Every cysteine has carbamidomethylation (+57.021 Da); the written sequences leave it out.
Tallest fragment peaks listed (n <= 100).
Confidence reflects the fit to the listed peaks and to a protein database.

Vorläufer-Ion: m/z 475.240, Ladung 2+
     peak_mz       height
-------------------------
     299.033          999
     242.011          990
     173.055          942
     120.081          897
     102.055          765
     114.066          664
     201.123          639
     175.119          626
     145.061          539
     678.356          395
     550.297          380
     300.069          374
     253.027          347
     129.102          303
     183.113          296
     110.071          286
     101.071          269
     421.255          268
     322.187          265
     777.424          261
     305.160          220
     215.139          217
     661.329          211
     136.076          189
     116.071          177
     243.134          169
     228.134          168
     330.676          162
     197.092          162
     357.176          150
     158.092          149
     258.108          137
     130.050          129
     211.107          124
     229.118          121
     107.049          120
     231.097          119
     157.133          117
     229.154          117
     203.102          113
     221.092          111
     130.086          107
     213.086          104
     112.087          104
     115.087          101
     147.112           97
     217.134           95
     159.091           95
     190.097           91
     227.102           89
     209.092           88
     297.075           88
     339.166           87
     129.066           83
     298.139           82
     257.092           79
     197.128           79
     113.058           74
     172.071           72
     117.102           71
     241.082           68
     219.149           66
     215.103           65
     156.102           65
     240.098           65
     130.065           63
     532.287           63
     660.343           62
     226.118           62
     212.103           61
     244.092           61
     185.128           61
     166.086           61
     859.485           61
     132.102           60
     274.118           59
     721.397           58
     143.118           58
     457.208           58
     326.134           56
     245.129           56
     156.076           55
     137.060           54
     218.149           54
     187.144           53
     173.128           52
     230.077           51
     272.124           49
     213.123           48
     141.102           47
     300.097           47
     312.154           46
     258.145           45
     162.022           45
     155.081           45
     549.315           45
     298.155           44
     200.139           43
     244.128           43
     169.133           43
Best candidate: [Carbamyl]-EVQFLDR 90%
Modifications: carbamylation on the N-terminus; Formula: C41H64N12O14; Monoisotopic mass: 948.4665 Da; Intensity explained: 33%; Source protein: Fibrinogen-like protein 1 (Fgl1, Q5M8C6); Location: 61-67; Taxon: Rattus norvegicus; Observed mass: 948.465 Da
Matched peaks: {"y1": 175.12, "y4": 550.30, "y5": 678.36, "y6": 777.42, "b1": 173.06, "b2": 272.12, "y1-NH3": 158.09, "y4-H2O": 532.29, "y5-NH3": 661.33, "y5-H2O 2+": 330.68, "a1": 145.06, "a2": 244.13, "immonium Q": 101.07, "immonium E": 102.06, "immonium R-NH3": 112.09, "immonium F": 120.08}

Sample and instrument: The sample material stems from Rattus norvegicus. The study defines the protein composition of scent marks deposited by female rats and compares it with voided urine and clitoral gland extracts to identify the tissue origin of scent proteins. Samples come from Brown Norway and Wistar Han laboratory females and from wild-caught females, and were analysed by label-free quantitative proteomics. The peptides result from digestion with trypsin.